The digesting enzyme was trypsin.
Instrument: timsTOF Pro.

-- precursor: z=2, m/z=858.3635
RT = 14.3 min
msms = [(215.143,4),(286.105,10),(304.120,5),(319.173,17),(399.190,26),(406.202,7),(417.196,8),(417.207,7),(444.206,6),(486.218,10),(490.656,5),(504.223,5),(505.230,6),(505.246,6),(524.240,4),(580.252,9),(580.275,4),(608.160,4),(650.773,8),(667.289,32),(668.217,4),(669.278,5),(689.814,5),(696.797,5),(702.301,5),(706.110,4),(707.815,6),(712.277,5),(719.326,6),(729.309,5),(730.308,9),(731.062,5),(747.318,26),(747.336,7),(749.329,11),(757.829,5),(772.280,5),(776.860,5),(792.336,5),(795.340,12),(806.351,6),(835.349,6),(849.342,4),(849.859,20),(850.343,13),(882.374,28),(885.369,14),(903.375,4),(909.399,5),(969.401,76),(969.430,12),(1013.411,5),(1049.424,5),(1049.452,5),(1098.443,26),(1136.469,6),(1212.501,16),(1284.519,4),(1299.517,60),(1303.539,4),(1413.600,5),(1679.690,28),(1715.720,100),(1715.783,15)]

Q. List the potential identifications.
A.
1. DSTISNESSQSC(+71.04)SSGR (confidence 0.99)

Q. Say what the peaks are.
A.
b3-18 286.105
b3 304.120
y3 319.173
b4-18 399.190
y4 406.202
b4 417.196
internal-ISNE 444.206
b5-18 486.218
b5 504.223
y5 580.252
y6 667.289
b7-18 729.309
b7 747.318
y15-17^2+ 792.336
y7 795.340
p-18^2+ 849.342
p-17^2+ 849.859
y8 882.374
b9-18 903.375
y9 969.401
b10 1049.452
y10 1098.443
b11 1136.469
y11 1212.501
y12 1299.517
p 1715.720

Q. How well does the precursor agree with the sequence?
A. Referenced to the computed m/z of 858.3605, the error is +3.5 ppm.